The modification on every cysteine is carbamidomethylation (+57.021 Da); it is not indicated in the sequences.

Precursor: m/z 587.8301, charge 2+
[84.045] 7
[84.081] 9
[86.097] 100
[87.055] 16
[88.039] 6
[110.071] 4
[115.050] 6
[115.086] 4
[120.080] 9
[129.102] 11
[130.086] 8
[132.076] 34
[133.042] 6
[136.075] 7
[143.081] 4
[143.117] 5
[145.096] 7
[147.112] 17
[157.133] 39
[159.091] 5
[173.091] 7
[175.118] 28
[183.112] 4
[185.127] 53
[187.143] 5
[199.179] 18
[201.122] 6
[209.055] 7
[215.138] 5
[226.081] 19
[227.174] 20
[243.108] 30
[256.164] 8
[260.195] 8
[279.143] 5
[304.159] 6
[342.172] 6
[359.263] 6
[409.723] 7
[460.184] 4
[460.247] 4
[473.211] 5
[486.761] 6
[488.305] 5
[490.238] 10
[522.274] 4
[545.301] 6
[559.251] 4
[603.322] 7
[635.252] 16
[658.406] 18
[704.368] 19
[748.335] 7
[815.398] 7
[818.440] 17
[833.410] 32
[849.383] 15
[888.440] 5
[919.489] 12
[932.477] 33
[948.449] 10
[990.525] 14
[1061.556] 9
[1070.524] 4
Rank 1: LAATCGLEVIK
P(correct): 99%
Could also be: none in contention
Modified residues: only the fixed ones | Error: +2.5 ppm | Matched intensity: 48% | Backbone bonds with an ion: 9 of 10 | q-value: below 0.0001 | Residues the ladder does not order: G6-L7
Assignments: 86.10 (Imm-L/I), 185.13 (b2), 157.13 (a2), 658.41 (y6), 147.11 (y1), 818.44 (y7), 990.53 (y9), 919.49 (y8), 129.10 (y1-H2O), 1061.56 (y10), 84.08 (Imm-K-NH3), 256.16 (b3), 260.20 (y2), 130.09 (y1-NH3), 409.72 (y7++), 84.05 (Imm-E-H2O), 173.09 (internal AT), 145.10 (internal AT-CO), 359.26 (y3), 133.04 (Imm-C(cam)), 486.76 (y9-H2O++), 488.31 (y4), 460.18 (internal CGLE), 143.08 (internal AA), 460.25 (y8++), 522.27 (y10-H2O++), 115.09 (internal AA-CO)

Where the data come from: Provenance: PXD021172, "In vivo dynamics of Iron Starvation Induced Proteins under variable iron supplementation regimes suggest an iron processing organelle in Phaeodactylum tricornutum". Source organism: Phaeodactylum tricornutum. Recorded for this sample: material: cells. enzyme=trypsin. Spectra from Q Exactive Plus.